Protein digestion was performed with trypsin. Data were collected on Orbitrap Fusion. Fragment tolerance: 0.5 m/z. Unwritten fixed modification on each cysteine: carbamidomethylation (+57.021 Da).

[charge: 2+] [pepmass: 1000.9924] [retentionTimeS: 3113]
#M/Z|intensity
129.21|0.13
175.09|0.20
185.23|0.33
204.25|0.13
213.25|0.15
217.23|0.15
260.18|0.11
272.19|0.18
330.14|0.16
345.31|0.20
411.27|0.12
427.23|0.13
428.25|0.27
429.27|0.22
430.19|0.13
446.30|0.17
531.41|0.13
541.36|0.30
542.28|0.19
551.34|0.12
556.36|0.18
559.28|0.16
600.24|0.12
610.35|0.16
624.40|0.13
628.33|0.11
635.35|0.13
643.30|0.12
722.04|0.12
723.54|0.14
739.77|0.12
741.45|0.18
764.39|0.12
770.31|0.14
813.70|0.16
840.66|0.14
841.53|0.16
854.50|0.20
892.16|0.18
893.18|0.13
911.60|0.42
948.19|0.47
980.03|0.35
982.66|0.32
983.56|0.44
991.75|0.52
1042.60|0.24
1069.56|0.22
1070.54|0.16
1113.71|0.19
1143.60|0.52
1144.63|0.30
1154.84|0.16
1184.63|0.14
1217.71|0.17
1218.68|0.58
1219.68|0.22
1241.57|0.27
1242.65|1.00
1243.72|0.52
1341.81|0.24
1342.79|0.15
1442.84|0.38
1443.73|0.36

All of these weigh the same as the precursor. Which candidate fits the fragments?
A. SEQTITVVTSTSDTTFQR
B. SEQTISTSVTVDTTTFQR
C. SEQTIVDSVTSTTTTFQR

A, sequence SEQTITVVTSTSDTTFQR.

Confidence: secure, 99%
Fragment assignments:
175.09: y1
217.23: b2
345.31: b3
428.25: b4-H2O
446.30: b4
531.41: a5
541.36: b5-H2O
551.34: y4
559.28: b5
635.35: y5-NH3
643.30: b6-NH3
722.04: y13^2
741.45: b7-H2O
840.66: b8-H2O
841.53: b8-NH3
854.50: y7
991.75: precursor-H2O^2
1042.60: y9
1143.60: y10
1144.63: y10 13C
1217.71: b12-NH3
1242.65: y11
1243.72: y11 13C
1341.81: y12
1342.79: y12 13C
1442.84: y13
1443.73: y13 13C